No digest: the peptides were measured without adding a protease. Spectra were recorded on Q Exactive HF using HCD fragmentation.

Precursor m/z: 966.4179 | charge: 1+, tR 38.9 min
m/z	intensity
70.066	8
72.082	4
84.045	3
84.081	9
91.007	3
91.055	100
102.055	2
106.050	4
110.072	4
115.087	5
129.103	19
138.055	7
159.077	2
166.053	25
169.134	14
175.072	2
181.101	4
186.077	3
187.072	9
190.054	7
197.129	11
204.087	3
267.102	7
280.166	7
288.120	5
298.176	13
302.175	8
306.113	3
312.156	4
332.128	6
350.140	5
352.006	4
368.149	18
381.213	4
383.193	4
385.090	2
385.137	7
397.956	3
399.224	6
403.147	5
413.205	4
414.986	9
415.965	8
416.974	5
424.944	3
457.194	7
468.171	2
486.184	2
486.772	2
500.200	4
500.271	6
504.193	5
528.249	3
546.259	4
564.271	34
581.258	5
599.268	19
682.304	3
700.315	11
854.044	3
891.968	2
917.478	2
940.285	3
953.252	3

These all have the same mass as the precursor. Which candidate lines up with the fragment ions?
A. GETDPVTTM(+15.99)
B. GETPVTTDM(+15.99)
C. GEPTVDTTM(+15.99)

Answer: A (GETDPVTTM(+15.99)).

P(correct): 0.99
Fragment matches: [(564.271, "y5"), (166.053, "y1"), (599.268, "b6"), (368.149, "y3"), (298.176, "internal PVT"), (700.315, "b7"), (187.072, "b2"), (70.066, "immonium P"), (385.137, "b4-H2O"), (267.102, "y2"), (280.166, "internal PVT-H2O"), (500.271, "y5-CH4SO"), (399.224, "internal PVTT"), (288.120, "b3"), (403.147, "b4"), (350.140, "y3-H2O"), (581.258, "b6-H2O"), (72.082, "immonium V"), (312.156, "internal DPV"), (500.200, "b5"), (546.259, "y5-H2O"), (413.205, "internal TDPV"), (682.304, "b7-H2O"), (84.045, "immonium E-H2O"), (102.055, "immonium E"), (159.077, "a2")]